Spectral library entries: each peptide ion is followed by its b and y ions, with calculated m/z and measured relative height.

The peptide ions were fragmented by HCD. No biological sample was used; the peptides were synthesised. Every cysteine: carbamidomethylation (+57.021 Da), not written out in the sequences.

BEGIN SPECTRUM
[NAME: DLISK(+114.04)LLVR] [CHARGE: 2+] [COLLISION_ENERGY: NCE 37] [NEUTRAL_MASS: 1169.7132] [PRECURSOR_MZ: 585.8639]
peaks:
175.12   14 y1;
229.12   29 b2;
274.19   10 y2;
342.20   3 b3;
371.75   2 y5^2;
387.27   12 y3;
415.27   6 y6^2;
471.81   3 y7^2;
500.36   22 y4;
528.35   1 y8^2;
742.49   17 y5;
829.53   100 y6;
942.61   35 y7
END SPECTRUM

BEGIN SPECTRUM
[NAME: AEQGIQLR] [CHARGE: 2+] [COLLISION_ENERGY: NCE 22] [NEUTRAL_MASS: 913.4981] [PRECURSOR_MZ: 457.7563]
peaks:
175.12   11 y1;
201.09   67 b2;
288.20   17 y2;
329.15   20 b3;
357.72   71 y6^2;
386.17   8 b4;
416.26   33 y3;
422.24   8 y7^2;
499.25   7 b5;
529.35   13 y4;
586.37   100 y5;
627.31   2 b6;
714.43   97 y6;
740.39   2 b7
END SPECTRUM

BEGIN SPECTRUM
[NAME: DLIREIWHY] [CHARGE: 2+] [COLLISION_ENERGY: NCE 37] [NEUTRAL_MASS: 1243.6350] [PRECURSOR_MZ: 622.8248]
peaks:
182.08   3 y1;
229.12   9 b2;
319.14   48 y2;
342.20   3 b3;
463.76   2 b7^2;
498.30   11 b4;
505.22   4 y3;
532.29   6 b8^2;
565.31   6 y8^2;
627.35   34 b5;
740.43   63 b6;
747.35   2 y5;
903.45   4 y6;
926.51   100 b7;
1016.53   3 y7;
1063.57   4 b8
END SPECTRUM

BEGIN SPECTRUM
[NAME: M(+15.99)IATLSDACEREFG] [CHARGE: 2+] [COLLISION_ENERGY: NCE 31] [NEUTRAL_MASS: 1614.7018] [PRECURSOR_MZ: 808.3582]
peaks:
223.11   4 y2;
261.13   73 b2;
332.16   70 b3;
433.21   22 b4;
508.25   11 y4;
546.30   3 b5;
633.33   2 b6;
637.29   6 y5;
642.78   1 y11^2;
697.31   2 b12^2;
748.35   2 b7;
797.32   14 y6;
868.36   41 y7;
983.39   29 y8;
1070.42   100 y9;
1183.50   48 y10;
1284.55   67 y11;
1355.59   75 y12;
1468.67   3 y13
END SPECTRUM

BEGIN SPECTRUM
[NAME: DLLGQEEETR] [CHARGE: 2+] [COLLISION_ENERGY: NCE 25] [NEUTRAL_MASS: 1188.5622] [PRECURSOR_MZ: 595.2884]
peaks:
175.12   2 y1;
229.12   51 b2;
276.17   4 y2;
342.20   14 b3;
396.18   7 y6^2;
399.22   5 b4;
405.21   4 y3;
481.23   44 y8^2;
527.28   2 b5;
534.25   10 y4;
537.77   3 y9^2;
656.33   2 b6;
663.29   19 y5;
791.35   14 y6;
848.37   100 y7;
961.46   33 y8
END SPECTRUM

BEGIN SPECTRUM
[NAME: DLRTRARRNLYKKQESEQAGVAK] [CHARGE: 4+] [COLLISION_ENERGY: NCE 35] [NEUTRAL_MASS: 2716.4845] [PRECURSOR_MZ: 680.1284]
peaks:
147.11   80 y1;
218.15   100 y2;
317.22   9 y3;
374.24   17 y4;
385.22   3 b3;
435.26   3 b7^2;
445.28   17 y5;
558.00   14 b13^3;
573.34   14 y6;
587.81   6 y11^2;
600.69   11 b14^3;
617.00   6 y16^3;
643.70   20 b15^3;
708.40   9 b11^2;
715.73   23 b17^3;
758.41   26 b18^3;
772.45   11 b12^2;
778.43   11 y20^3;
782.09   20 b19^3;
789.41   40 y8;
801.10   86 b20^3;
834.12   34 b21^3;
857.80   20 b22^3;
918.45   14 y9
END SPECTRUM

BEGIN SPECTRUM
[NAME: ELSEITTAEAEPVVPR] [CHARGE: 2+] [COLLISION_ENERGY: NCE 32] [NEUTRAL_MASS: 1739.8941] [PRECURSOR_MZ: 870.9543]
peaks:
175.12   11 y1;
243.13   18 b2;
272.17   41 y2;
330.17   21 b3;
371.24   7 y3;
459.21   19 b4;
567.36   64 y5;
696.40   18 y6;
767.44   23 y7;
896.48   39 y8;
967.52   40 y9;
1068.57   48 y10;
1169.62   100 y11;
1282.70   28 y12;
1411.74   4 y13;
1498.77   5 y14
END SPECTRUM

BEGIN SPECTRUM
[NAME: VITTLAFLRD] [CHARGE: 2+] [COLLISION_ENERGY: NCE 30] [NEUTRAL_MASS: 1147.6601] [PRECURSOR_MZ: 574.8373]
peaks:
213.16   37 b2;
290.15   4 y2;
314.21   7 b3;
367.71   2 y6^2;
403.23   4 y3;
415.26   3 b4;
528.34   1 b5;
550.30   20 y4;
621.34   50 y5;
734.42   25 y6;
835.47   26 y7;
936.51   100 y8;
1049.60   4 y9
END SPECTRUM

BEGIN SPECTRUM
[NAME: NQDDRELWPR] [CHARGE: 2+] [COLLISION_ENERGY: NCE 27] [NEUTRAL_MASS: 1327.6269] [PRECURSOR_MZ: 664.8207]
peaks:
175.12   16 y1;
243.11   8 b2;
272.17   29 y2;
428.74   83 y6^2;
436.20   13 b7^2;
458.25   13 y3;
486.26   100 y7^2;
543.77   15 y8^2;
571.34   21 y4;
607.80   9 y9^2;
629.26   9 b5;
700.38   11 y5;
758.31   14 b6;
856.48   4 y6;
871.39   11 b7;
1057.47   42 b8;
1154.52   6 b9
END SPECTRUM

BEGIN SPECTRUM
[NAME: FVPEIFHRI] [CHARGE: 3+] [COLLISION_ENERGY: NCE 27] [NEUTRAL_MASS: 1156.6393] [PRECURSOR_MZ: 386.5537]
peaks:
132.10   7 y1;
213.13   2 y3^2;
247.14   17 b2;
286.67   5 y4^2;
288.20   11 y2;
343.21   8 y5^2;
407.73   9 y6^2;
425.26   31 y3;
456.26   87 y7^2;
505.79   2 y8^2;
572.33   94 y4;
685.41   100 y5;
814.46   70 y6
END SPECTRUM

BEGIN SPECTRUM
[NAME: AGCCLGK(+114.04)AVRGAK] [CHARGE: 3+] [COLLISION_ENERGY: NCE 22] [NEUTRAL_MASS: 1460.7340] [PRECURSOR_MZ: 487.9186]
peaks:
129.07   14 b2;
147.11   2 y1;
289.10   17 b3;
301.19   3 y6^2;
422.26   3 y7^2;
431.27   1 y4;
449.13   4 b4;
450.77   36 y8^2;
507.31   27 y9^2;
530.34   2 y5;
562.21   4 b5;
587.33   100 y10^2;
594.29   2 b10^2;
601.38   3 y6;
622.80   1 b11^2;
658.32   4 b12^2;
667.35   86 y11^2;
695.86   69 y12^2
END SPECTRUM